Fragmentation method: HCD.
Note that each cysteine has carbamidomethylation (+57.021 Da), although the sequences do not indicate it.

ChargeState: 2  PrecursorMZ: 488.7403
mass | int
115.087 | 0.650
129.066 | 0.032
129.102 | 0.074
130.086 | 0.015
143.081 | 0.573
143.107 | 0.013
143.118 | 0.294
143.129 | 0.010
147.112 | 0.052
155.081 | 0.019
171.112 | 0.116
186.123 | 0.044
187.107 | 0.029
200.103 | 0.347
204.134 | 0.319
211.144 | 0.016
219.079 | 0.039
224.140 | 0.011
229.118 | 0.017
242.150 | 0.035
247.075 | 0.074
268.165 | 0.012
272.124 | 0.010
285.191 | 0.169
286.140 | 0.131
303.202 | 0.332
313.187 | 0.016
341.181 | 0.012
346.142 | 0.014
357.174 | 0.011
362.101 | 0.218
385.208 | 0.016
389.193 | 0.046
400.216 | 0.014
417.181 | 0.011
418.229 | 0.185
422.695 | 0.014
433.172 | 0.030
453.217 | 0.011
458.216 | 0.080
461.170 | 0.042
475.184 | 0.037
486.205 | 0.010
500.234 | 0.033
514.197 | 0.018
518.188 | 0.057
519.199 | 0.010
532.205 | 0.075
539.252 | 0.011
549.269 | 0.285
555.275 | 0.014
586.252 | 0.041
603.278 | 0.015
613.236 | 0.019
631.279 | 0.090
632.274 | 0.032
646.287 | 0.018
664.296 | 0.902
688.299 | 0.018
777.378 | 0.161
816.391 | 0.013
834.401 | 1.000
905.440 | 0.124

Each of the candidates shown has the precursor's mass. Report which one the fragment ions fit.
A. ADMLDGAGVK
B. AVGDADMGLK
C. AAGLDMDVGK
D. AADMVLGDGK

Answer: C
How many b and y ions match? 4 for A, 4 for B, 13 for C and 6 for D.

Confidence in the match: 0.99
Assignments: 115.087 is a2 | 129.066 is int AG | 129.102 is y1-H2O | 130.086 is y1-NH3 | 143.081 is b2 | 143.118 is int GL-CO | 147.112 is y1 | 171.112 is int GL | 186.123 is y2-H2O | 187.107 is y2-NH3 | 200.103 is b3 | 204.134 is y2 | 219.079 is int DM-CO | 229.118 is int LD | 242.150 is int AGL | 247.075 is int DM | 272.124 is int DVG | 285.191 is y3-H2O | 286.140 is int GLD | 303.202 is y3 | 313.187 is b4 | 346.142 is int MDV | 357.174 is int AGLD | 362.101 is int DMD | 389.193 is y7++ | 400.216 is y4-H2O | 417.181 is int GLDM | 418.229 is y4 | 461.170 is int DMDV | 475.184 is int LDMD | 549.269 is y5 | 646.287 is y6-H2O | 664.296 is y6 | 777.378 is y7 | 816.391 is y8-H2O | 834.401 is y8 | 905.440 is y9